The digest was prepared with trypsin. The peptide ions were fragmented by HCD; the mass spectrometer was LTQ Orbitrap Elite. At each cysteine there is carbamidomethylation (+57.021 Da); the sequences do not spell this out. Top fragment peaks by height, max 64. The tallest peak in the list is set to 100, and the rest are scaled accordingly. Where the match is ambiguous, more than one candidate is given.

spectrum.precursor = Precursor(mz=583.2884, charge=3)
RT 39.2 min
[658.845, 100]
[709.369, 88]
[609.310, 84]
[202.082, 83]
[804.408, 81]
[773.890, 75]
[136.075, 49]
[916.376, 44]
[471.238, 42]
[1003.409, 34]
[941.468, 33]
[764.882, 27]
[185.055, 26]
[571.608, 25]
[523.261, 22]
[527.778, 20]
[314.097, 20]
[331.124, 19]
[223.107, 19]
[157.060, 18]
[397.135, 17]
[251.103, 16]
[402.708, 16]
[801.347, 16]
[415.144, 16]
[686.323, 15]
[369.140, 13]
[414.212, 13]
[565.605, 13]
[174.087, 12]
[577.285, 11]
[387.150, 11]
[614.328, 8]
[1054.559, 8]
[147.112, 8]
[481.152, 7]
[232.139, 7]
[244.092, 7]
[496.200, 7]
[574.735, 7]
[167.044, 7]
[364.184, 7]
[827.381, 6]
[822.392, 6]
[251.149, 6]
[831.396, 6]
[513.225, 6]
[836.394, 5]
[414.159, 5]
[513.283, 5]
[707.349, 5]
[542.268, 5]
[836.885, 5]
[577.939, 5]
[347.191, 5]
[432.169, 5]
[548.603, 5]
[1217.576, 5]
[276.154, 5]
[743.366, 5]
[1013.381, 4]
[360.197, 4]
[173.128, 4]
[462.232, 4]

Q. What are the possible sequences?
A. SNQ(+0.98)TVYIHPSSSVAEK
Confidence: 99%

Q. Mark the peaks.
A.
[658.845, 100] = y12++
[709.369, 88] = y13++
[609.310, 84] = y11++
[202.082, 83] = b2
[804.408, 81] = y8
[773.890, 75] = y14++
[136.075, 49] = imm. Y
[916.376, 44] = ?
[471.238, 42] = y9++
[1003.409, 34] = ?
[941.468, 33] = y9
[764.882, 27] = y14-H2O++
[185.055, 26] = b2-NH3
[571.608, 25] = ?
[523.261, 22] = ?
[527.778, 20] = y10++
[314.097, 20] = b3-NH3
[331.124, 19] = b3
[223.107, 19] = ?
[157.060, 18] = ?
[397.135, 17] = ?
[251.103, 16] = ?
[402.708, 16] = y8++
[801.347, 16] = ?
[415.144, 16] = b4-NH3
[686.323, 15] = ?
[369.140, 13] = ?
[414.212, 13] = int(YIH)
[565.605, 13] = ?
[174.087, 12] = a2
[577.285, 11] = p-H2O+++
[387.150, 11] = ?
[614.328, 8] = ?
[1054.559, 8] = y10
[147.112, 8] = y1
[481.152, 7] = ?
[232.139, 7] = ?
[244.092, 7] = int(NQ(+0.98))
[496.200, 7] = ?
[574.735, 7] = ?
[167.044, 7] = ?
[364.184, 7] = int(TVY)
[827.381, 6] = ?
[822.392, 6] = y15-NH3++
[251.149, 6] = int(IH)
[831.396, 6] = ?
[513.225, 6] = b5-H2O
[836.394, 5] = ?
[414.159, 5] = b4-H2O
[513.283, 5] = int(VYIH)
[707.349, 5] = y7
[542.268, 5] = ?
[836.885, 5] = ?
[577.939, 5] = ?
[347.191, 5] = y3
[432.169, 5] = b4
[548.603, 5] = ?
[1217.576, 5] = ?
[276.154, 5] = y2
[743.366, 5] = ?
[1013.381, 4] = ?
[360.197, 4] = ?
[173.128, 4] = ?
[462.232, 4] = y9-H2O++

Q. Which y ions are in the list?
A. y1, y2, y3, y7, y8, y9, y10, y11, y12, y13 and y14.

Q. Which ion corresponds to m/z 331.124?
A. You are looking at b3 at m/z 331.124, which corresponds to the first 3 residues (SNQ), charge 1+.

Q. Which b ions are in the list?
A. b2, b3 and b4.